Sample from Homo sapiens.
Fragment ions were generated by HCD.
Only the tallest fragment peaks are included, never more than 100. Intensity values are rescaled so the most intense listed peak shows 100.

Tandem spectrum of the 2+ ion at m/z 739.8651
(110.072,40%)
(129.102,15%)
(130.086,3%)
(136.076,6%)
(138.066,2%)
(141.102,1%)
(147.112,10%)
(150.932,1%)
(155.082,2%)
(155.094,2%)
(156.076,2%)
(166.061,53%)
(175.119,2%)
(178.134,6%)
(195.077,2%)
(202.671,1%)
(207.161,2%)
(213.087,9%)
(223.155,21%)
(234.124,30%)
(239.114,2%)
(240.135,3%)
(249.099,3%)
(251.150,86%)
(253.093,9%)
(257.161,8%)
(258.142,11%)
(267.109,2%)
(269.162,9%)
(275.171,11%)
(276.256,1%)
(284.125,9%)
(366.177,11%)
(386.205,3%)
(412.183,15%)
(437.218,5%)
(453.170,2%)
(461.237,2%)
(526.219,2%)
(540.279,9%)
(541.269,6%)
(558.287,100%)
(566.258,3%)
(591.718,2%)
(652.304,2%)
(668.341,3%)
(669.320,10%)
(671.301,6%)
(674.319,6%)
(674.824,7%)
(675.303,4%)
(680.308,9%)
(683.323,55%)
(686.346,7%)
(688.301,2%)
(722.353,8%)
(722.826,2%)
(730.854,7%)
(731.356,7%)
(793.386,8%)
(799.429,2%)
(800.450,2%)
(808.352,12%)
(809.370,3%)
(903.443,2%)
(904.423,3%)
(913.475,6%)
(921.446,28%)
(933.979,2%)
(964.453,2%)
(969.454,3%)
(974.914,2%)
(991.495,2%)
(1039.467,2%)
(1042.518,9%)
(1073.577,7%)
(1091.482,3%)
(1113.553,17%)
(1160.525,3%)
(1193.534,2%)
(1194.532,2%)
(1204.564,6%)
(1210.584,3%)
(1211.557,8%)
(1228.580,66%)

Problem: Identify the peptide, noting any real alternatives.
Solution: IHN(+0.98)AENIQPGEQK (confidence 0.99)

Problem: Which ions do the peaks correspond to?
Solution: y5 = 558.287, b2 = 251.150, y11 = 1228.580, y12 2+ = 683.323, imm(H) = 110.072, b8 = 921.446, a2 = 223.155, y10 = 1113.553, y1-H2O = 129.102, internal QPGE = 412.183, y2 = 275.171, b3 = 366.177, y2-NH3 = 258.142, y1 = 147.112, y6-NH3 = 669.320, internal PGE = 284.125, y5-H2O = 540.279, y9 = 1042.518, b6 = 680.308, internal HN(+0.98) = 253.093, b7 = 793.386, y11-NH3 = 1211.557, y2-H2O = 257.161, y12-H2O 2+ iso1 = 674.824, precursor-NH3 2+ = 731.356, precursor-H2O 2+ = 730.854, y6 = 686.346, b11 = 1204.564, y5-NH3 = 541.269, y8 = 913.475, y12-H2O 2+ = 674.319, b4 = 437.218, y1-NH3 = 130.086, y6-H2O = 668.341, b8-NH3 = 904.423, y3-H2O = 386.205, y11-H2O = 1210.584, b5 = 566.258, internal PG = 155.082, internal HN(+0.98)AE = 453.170, y4 = 461.237, b8-H2O = 903.443, y7 = 799.429, a6 = 652.304